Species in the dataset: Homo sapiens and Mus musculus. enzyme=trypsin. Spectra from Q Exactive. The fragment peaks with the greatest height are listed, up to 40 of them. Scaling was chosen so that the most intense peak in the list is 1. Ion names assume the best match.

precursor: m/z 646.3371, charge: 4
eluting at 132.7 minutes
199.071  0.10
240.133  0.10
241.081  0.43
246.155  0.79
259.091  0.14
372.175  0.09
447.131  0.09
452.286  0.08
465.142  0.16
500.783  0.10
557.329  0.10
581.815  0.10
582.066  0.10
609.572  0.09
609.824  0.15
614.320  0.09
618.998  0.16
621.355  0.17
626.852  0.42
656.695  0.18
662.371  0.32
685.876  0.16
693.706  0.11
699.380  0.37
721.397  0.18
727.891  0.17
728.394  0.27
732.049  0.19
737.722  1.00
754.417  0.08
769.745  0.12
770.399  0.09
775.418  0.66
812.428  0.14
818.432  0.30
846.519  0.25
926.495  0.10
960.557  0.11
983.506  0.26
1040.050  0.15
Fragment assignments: y2 +AR (246.16), y8²⁺ (500.78), y9²⁺ +L (557.33), y10²⁺ +Q (621.36), y11²⁺ +E (685.88), y12²⁺ +A (721.40), y15³⁺ +RQE (619.00), y16³⁺ +L (656.70), y17³⁺ +Q (699.38), y18³⁺ +D (737.72), y19³⁺ +L (775.42), y19⁴⁺ (581.82), y20³⁺ +E (818.43), b2 +[+42.0106]-SE (259.09), b3 +L (372.18), y17-NH3²⁺ (1040.05), b2-H2O (241.08), y19⁴⁺ 13C (582.07)
Sequence: [+42.0106]-SELDQLRQEAEQLKNQIRDAR
Confidence: high, 99%
Alternatives: none close
Mods: acetylation on the N-terminus
Matched intensity: 60%
Cleavages seen: 12 of 20
Precursor neutral mass: 2581.319 Da
Order taken from the database: R7-E9, K14-D19, A20-R21